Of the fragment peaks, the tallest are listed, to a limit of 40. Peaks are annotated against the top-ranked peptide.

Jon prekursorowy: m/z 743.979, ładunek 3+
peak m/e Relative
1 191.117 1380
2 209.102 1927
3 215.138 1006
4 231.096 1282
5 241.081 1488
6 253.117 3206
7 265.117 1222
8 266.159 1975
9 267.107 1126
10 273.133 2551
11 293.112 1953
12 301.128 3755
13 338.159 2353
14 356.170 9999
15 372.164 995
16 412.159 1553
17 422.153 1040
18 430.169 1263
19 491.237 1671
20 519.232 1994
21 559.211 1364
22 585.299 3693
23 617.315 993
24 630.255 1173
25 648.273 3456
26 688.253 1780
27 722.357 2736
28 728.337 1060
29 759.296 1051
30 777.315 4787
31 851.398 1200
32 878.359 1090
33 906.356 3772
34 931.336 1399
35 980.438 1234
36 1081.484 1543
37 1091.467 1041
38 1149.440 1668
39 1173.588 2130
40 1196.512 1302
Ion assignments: y2 +FS 253.12, y5 +KGF 585.30, y6 +H 722.36, y7 +E 851.40, y8 +E 980.44, y9 +T 1081.48, y10 +D 1196.51, b3 +FAH 356.17, b4 +Y 519.23, b5 +E 648.27, b6 +E 777.32, b7 +E 906.36, b9 +QD 1149.44, b3-H2O 338.16, b14-H2O(2+) 878.36, a2 191.12, a4 491.24, int AH 209.10, int TE 231.10, int YE-CO 265.12, int HK 266.16, int EH 267.11, int HY-CO 273.13, int YE 293.11, int HY 301.13, int AHY 372.16, int HYE-H2O 412.16, int YEE 422.15, int HYE 430.17, int HYEE 559.21
First choice: FAHYEEEQDTEEHKGFFS
Est. probability: 99%
Modified residues: none | Chemical formula: C100H132N24O35 | Calculated mass: 2228.9287 Da | Bond coverage: 12 of 17 | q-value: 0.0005 | Neutral mass: 2228.915 Da | Specificity: one end was not made by the enzyme | Order not shown by the fragments: F1-H3, K14-F16, F17-S18

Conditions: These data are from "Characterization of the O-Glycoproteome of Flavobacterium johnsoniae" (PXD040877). This sample is of Flavobacterium johnsoniae UW101 origin. Sample conditions: strain: UW101; material: soluble fraction; extract: SDS-PAGE gel bands, trypsin digest. The protease used was trypsin. What were the spectra measured on? Orbitrap Fusion Lumos.